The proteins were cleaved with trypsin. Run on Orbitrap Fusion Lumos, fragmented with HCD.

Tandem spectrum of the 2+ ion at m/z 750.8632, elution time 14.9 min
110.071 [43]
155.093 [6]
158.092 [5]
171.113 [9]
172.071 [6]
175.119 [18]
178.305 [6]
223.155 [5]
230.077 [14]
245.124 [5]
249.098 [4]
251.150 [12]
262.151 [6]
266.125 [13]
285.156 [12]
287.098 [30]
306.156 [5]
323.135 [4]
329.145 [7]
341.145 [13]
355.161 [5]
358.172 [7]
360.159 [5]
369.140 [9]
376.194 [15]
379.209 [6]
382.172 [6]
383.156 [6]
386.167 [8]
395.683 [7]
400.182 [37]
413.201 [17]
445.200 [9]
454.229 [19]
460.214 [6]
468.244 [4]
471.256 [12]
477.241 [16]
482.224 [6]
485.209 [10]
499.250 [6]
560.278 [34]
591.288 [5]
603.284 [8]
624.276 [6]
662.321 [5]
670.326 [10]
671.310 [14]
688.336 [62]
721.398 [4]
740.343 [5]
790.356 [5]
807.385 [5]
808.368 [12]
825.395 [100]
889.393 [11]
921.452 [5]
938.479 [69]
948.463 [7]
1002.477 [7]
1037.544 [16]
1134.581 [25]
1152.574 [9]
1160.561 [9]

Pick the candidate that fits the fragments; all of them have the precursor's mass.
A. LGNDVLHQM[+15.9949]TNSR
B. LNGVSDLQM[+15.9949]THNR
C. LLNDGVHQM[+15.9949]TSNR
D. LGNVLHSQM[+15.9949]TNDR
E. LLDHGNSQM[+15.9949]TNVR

LGNDVLHQM[+15.9949]TNSR, labeled A. Matched b and y ions by option: 12 for A, 3 for B, 6 for C, 4 for D and 1 for E.

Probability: 99%
Identified fragments:
175.12	y1+
262.15	y2+
376.19	y3+
477.24	y4+
624.28	y5+
889.39	y7+
445.20	y7++
1002.48	y8+
171.11	b2+
285.16	b3+
400.18	b4+
499.25	b5+
158.09	y1-NH3+
245.12	y2-NH3+
460.21	y4-NH3+
560.28	y5-CH4SO+
688.34	y6-CH4SO+
825.40	y7-CH4SO+
413.20	y7-CH4SO++
938.48	y8-CH4SO+
1037.54	y9-CH4SO+
1152.57	y10-CH4SO+
382.17	b4-H2O+
383.16	b4-NH3+
482.22	b5-NH3+
471.26	a5+
287.10	internal-GND
329.15	internal-NDV
379.21	internal-LHQ
386.17	internal-GNDV
110.07	imm H